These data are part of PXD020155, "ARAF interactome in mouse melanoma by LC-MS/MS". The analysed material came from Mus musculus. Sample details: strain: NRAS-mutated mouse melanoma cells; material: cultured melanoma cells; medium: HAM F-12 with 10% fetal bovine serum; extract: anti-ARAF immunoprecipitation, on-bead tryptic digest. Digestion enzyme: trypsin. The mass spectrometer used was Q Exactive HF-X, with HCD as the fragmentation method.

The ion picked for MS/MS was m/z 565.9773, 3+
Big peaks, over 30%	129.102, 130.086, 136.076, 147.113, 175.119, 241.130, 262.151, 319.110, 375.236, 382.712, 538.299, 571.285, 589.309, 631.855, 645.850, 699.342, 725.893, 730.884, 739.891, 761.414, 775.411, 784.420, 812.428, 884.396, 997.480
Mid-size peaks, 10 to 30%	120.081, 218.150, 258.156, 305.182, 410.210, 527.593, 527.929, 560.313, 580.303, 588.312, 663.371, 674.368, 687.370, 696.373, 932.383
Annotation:
120.081 → imm. F
129.102 → y1-18
130.086 → y1-17
147.113 → y1
218.150 → y2
305.182 → y3
580.303 → b10-18^2
589.309 → b10^2
645.850 → b11^2
663.371 → y7
687.370 → b12-18^2
696.373 → b12^2
730.884 → b13-18^2
739.891 → b13^2
775.411 → b14^2
Putative peptide: LRREFSPFGSITSAK - 0.90
Mods: none
Error: -0.2 ppm
Matched intensity: 38%
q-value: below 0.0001
Source protein: Polyadenylate-binding protein (Pabpc4, Q6PHQ9)
Neutral mass: 1694.910 Da